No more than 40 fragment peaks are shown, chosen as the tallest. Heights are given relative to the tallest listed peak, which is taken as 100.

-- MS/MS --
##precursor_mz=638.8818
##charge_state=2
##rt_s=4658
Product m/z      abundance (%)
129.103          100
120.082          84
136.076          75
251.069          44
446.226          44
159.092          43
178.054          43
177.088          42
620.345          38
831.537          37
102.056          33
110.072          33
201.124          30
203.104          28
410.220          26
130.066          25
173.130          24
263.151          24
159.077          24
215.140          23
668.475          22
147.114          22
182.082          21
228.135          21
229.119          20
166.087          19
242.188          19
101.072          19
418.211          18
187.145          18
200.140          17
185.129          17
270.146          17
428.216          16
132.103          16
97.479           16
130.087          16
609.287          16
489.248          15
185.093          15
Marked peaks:
y2	177.09
y5	446.23
y6	609.29
b2	242.19
b6	668.48
b7	831.54
y2-H2O	159.08
y5-H2O	428.22
internal PAT	270.15
immonium Y	136.08
Candidate peptides:
1) LKLSILYPATTG (medium, 80%)

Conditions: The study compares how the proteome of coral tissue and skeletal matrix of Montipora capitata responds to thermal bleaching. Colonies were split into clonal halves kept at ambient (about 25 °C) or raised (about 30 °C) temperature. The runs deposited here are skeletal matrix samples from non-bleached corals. Recorded for this sample: organism: Montipora capitata; material: skeletal matrix; treatment: non-bleached. Proteins were proteolysed with trypsin. MS2 spectra: HCD, acquired on Q Exactive.